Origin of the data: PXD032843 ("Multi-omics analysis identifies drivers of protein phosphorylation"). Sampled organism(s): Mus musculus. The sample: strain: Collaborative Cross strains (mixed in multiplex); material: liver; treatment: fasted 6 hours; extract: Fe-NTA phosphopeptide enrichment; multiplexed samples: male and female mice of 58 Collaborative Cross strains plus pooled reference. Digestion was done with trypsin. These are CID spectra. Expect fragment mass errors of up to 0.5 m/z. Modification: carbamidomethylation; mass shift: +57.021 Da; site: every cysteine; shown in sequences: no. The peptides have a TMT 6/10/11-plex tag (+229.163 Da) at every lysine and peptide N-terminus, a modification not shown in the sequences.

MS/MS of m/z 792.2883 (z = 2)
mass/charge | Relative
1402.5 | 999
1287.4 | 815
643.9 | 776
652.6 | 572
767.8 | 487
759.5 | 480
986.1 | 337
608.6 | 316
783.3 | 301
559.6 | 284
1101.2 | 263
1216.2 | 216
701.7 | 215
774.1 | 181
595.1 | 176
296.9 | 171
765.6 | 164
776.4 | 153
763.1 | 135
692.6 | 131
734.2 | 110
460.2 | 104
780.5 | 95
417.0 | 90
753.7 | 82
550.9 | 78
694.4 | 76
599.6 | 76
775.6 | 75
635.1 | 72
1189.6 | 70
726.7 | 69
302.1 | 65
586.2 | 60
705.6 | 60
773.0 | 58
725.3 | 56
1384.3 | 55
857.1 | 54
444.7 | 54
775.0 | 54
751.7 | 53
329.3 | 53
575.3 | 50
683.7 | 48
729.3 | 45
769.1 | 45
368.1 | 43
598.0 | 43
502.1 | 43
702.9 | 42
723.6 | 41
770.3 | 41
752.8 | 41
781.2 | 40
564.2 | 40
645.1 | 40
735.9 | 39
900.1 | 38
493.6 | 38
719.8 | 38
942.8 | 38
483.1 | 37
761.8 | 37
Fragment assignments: {"b10": 1402.5, "b9": 1287.4, "b4-H3PO4": 643.9, "b6": 986.1, "p-H2O++": 783.3, "b7": 1101.2, "b8": 1216.2, "y2": 296.9, "b2": 460.2, "b10-H2O": 1384.3, "b5": 857.1, "b1": 329.3, "b3": 575.3, "y3": 368.1, "y5": 598.0, "y4": 483.1}
Shortlist:
1. VMDS(+79.97)DEDDADY: 99%
Modifications: phosphorylation on S4 | Elemental formula: C58[13C]4H92N12[15N]O31PS | Bond coverage: 9 of 10 | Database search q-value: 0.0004 | Protein match: Programmed cell death protein 5 (Pdcd5, P56812) | Location: 116-126 | Species: Mus musculus | Neutral mass: 1582.562 Da